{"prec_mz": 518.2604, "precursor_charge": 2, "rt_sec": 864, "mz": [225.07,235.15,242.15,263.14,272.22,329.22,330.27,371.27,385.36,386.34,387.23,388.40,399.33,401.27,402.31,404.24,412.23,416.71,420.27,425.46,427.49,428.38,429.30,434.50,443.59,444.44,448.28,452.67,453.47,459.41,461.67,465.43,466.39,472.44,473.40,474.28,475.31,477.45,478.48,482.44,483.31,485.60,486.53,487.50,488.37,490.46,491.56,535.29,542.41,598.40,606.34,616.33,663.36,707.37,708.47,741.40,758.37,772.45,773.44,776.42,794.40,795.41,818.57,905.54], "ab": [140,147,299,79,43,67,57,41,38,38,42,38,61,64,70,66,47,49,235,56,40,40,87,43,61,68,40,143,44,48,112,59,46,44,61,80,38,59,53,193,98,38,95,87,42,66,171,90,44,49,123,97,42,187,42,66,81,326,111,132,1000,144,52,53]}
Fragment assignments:
| m/z | ion |
|---|---|
| 225.07 | b2-NH3+ |
| 242.15 | b2+ |
| 329.22 | b3+ |
| 412.23 | b4-H2O+ |
| 420.27 | y3+ |
| 461.67 | y8++ |
| 535.29 | y4+ |
| 598.40 | b6-H2O+ |
| 606.34 | y5+ |
| 616.33 | b6+ |
| 707.37 | y6+ |
| 708.47 | y6+ isotope |
| 758.37 | b7-H2O+ |
| 776.42 | b7+ or y7-H2O+ |
| 794.40 | y7+ |
| 795.41 | y7+ isotope |
Match: LQSTADC[Carbamidomethyl]KL (99%)
PTMs: carbamidomethylation on C7; Theoretical neutral mass: 1034.5066 Da; Mass error: -0.4 ppm; Intensity explained: 45%; Bond coverage: 6 of 8; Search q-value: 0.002; Termini: one end was not made by the enzyme; Order not shown by the fragments: C7-L9

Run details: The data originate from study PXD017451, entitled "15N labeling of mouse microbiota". The sample: organism: Mus musculus gut microbiota; material: stool; treatment: 15N-labelled diet; mixture: labelled sample plus unlabelled day 0 reference. Proteolysis was carried out with trypsin. Instrument and fragmentation method: LTQ Orbitrap Elite, CID. Fragment masses are of low resolution, good to about 0.5 m/z.